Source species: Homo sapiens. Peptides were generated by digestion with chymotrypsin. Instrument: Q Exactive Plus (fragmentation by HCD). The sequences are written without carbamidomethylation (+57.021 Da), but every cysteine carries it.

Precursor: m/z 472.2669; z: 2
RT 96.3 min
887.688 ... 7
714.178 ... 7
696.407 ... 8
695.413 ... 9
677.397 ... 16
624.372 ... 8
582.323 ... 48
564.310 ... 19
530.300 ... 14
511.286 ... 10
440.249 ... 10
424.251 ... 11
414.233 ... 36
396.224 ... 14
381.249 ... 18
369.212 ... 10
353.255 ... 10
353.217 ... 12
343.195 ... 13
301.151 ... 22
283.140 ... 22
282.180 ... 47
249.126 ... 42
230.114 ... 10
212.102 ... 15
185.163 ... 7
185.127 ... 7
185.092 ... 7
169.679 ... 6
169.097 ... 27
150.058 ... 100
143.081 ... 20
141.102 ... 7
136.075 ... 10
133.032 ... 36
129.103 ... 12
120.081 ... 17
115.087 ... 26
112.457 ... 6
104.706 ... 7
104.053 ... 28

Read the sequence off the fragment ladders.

The precursor, m/z 472.2669 with charge state 2+, has neutral mass 942.519 Da.

Take water plus a proton (19.018) as the start and read the y series from the C-terminus:
y1 150.058: +131.040 = M
y2 249.126: +99.068 = V
y ion 530.300: +281.174 = a gap (residues unknown)
From the last y ion to the intact peptide (MH+): 413.23 = a gap (residues unknown)

The b series goes from the N-terminus, and its starting value is a proton (1.007):
b2 143.081: +142.074 = maybe A + A
b3 230.114: +87.033 = S
b4 301.151: +71.037 = A
b5 414.233: +113.082 = L/I
b6 511.286: +97.053 = P
b7 582.323: +71.037 = A
b8 695.413: +113.090 = L/I
Taking water and the last b ion from MH+ leaves 230.10 = maybe E + T, or M + V; order not shown

Sequence with mass gaps: (142.074 Da)SALPALVM. Each L may be isoleucine.

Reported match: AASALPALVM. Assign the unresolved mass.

- AA: calculated 142.074, observed 142.074
The peptide's calculated mass is 942.521 Da.

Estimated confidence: near certain
What each peak is: 104.05 -> imm(M), 115.09 -> a2, 141.10 -> int PA-CO, 143.08 -> b2, 150.06 -> y1, 169.10 -> int PA, 185.13 -> int AL, 212.10 -> b3-H2O, 230.11 -> b3, 249.13 -> y2, 282.18 -> int ALP, 283.14 -> b4-H2O, 301.15 -> b4, 343.20 -> int ASAL, 353.22 -> int ALPA, 369.21 -> int SALP, 381.25 -> int PALV, 396.22 -> b5-H2O, 414.23 -> b5, 511.29 -> b6, 530.30 -> y5, 564.31 -> b7-H2O, 582.32 -> b7, 677.40 -> b8-H2O, 695.41 -> b8